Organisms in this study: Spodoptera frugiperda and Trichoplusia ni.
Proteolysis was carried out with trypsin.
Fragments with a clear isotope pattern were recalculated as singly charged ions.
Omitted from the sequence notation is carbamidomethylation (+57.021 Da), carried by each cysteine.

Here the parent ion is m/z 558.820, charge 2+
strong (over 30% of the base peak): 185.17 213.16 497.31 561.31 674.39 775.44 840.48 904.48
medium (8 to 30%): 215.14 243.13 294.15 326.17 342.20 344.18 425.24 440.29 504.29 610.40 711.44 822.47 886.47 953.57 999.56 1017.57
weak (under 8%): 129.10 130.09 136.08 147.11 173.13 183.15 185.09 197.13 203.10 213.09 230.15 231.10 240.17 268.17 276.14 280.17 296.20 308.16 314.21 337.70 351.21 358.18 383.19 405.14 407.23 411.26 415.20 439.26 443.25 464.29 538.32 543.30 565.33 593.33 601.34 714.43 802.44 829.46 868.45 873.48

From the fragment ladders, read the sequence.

Charge 2+ and m/z 558.820 put the neutral mass of the precursor at 1115.625 Da.

Take water plus a proton (19.018) as the start and read the y series from the C-terminus:
y1 147.11: +128.09 = K
y2 294.15: +147.04 = M(+15.99)
y3 407.23: +113.08 = L/I
y4 504.29: +97.06 = P
y5 561.31: +57.02 = G
y6 674.39: +113.08 = L/I
y7 775.44: +101.05 = T
y8 904.48: +129.04 = E
y9 1017.57: +113.09 = L/I
Subtracting the last y ion from MH+: 99.06 = V

Beginning at a proton (1.007), read the b ions from the N-terminus:
b2 213.16: +212.15 = perhaps L/I + V (order unknown)
b3 342.20: +129.04 = E
b4 443.25: +101.05 = T

Calculated mass 1115.626 Da; matched peptide VLETLGPIM[Oxidation]K. These steps cannot tell L from I.

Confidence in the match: very strong
Interpreted peaks:
y1-H2O	129.10
y1-NH3	130.09
y1	147.11
a2	185.17
TL-H2O internal	197.13
ET-CO internal	203.10
ET-H2O internal	213.09
b2	213.16
TL internal	215.14
y2-CH4SO	230.15
ET internal	231.10
LE internal	243.13
LGP internal	268.17
y2-H2O	276.14
y2	294.15
a3	314.21
LET-H2O internal	326.17
y6 2+	337.70
b3	342.20
LET internal	344.18
PIM[Oxidation] internal	358.18
y3	407.23
GPIM[Oxidation] internal	415.20
b4-H2O	425.24
y4-CH4SO	440.29
b4	443.25
y5-CH4SO	497.31
y4	504.29
b5-H2O	538.32
y5	561.31
y6-CH4SO	610.40
y6	674.39
y7-CH4SO	711.44
y7	775.44
y8-CH4SO	840.48
y8-H2O	886.47
y8	904.48
y9-CH4SO	953.57
y9-H2O	999.56
y9	1017.57